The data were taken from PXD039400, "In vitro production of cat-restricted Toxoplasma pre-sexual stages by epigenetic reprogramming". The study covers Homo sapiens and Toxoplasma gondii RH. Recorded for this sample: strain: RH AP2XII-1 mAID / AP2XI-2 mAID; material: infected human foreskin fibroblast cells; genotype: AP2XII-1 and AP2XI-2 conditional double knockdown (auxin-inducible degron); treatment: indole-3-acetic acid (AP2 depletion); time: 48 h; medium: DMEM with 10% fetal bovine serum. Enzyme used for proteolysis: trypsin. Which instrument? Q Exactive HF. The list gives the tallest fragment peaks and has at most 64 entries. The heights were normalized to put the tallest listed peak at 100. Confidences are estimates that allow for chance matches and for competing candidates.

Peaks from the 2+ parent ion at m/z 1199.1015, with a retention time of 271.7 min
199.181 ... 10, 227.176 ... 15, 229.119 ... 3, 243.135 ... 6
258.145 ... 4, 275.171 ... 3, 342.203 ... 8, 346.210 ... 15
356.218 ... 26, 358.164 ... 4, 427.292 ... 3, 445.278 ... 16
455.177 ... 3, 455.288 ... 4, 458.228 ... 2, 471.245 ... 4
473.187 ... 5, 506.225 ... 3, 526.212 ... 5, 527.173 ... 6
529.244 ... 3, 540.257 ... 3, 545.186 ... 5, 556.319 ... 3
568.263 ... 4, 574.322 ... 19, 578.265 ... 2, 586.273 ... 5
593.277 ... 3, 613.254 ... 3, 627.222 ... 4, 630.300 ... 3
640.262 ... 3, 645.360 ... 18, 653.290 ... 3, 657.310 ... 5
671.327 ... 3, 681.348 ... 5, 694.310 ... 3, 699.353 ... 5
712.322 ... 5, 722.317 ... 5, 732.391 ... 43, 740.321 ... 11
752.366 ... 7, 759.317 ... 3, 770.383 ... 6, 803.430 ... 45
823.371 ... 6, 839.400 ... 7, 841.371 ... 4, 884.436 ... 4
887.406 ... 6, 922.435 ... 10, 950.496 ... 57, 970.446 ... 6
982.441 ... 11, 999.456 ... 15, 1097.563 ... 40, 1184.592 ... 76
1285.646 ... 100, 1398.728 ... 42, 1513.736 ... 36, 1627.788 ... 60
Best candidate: LLEVEDANDLTSFFASAEVAQK
Confidence in the match: 99%
Runners-up: none in contention
Monoisotopic mass: 2396.1747 Da | Explained intensity: 83% | Cleavages seen: 18 of 21 | Source protein: Nucleolar protein NOP5, putative (BN1205_043760, B9QF67) | Residues: 21-42 | Taxon: Toxoplasma gondii | Neutral mass: 2396.188 Da
Peak assignments:
| m/z | ion |
|---|---|
| 199.181 | a(2) |
| 227.176 | b(2) |
| 229.119 | internal EV |
| 243.135 | internal LE |
| 258.145 | y(2)-NH3 |
| 275.171 | y(2) |
| 342.203 | internal LEV |
| 346.210 | y(3) |
| 356.218 | b(3) |
| 358.164 | internal EVE |
| 427.292 | a(4) |
| 445.278 | y(4) |
| 455.288 | b(4) |
| 471.245 | internal LEVE |
| 473.187 | internal EVED |
| 574.322 | y(5) |
| 645.360 | y(6) |
| 681.348 | b(6)-H2O |
| 699.353 | b(6) |
| 732.391 | y(7) |
| 770.383 | b(7) |
| 803.430 | y(8) |
| 884.436 | b(8) |
| 950.496 | y(9) |
| 982.441 | b(9)-NH3 |
| 999.456 | b(9) |
| 1097.563 | y(10) |
| 1184.592 | y(11) |
| 1285.646 | y(12) |
| 1398.728 | y(13) |
| 1513.736 | y(14) |
| 1627.788 | y(15) |